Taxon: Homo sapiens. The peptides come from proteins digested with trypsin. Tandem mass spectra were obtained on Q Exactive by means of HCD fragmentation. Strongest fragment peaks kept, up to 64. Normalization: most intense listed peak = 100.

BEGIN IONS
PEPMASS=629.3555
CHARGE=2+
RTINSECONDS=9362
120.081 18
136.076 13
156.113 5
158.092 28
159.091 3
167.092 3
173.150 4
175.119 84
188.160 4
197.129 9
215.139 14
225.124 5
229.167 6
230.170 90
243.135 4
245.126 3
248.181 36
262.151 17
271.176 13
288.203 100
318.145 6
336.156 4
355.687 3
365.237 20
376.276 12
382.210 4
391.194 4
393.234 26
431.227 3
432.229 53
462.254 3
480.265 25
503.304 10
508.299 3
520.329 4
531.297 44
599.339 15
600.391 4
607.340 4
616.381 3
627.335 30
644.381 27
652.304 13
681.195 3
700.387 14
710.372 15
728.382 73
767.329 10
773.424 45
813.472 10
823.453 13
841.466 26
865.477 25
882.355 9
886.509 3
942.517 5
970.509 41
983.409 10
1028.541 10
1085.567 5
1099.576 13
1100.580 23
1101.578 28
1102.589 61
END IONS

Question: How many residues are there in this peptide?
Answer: Its length is 8 residues.

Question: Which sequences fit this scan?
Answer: (tmt)-YSFTIELR, probability 99%

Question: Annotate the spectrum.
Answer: 120.081 = immonium F, 136.076 = immonium Y, 158.092 = y1-NH3, 175.119 = y1, 197.129 = internal-TI-H2O, 215.139 = internal-TI, 225.124 = internal-IE-H2O, 230.170 = cleaved tag, 243.135 = internal-IE, 271.176 = y2-NH3, 288.203 = y2, 318.145 = internal-SFT-H2O, 336.156 = internal-SFT, 365.237 = a1, 393.234 = b1, 462.254 = b2-H2O, 480.265 = b2, 599.339 = a3, 627.335 = b3, 700.387 = a4, 710.372 = b4-H2O, 728.382 = b4, 813.472 = a5, 823.453 = b5-H2O, 841.466 = b5, 865.477 = y7, 942.517 = a6, 970.509 = b6

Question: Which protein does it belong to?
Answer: Carboxypeptidase B2 (CPB2, Q96IY4), residues 380 to 387.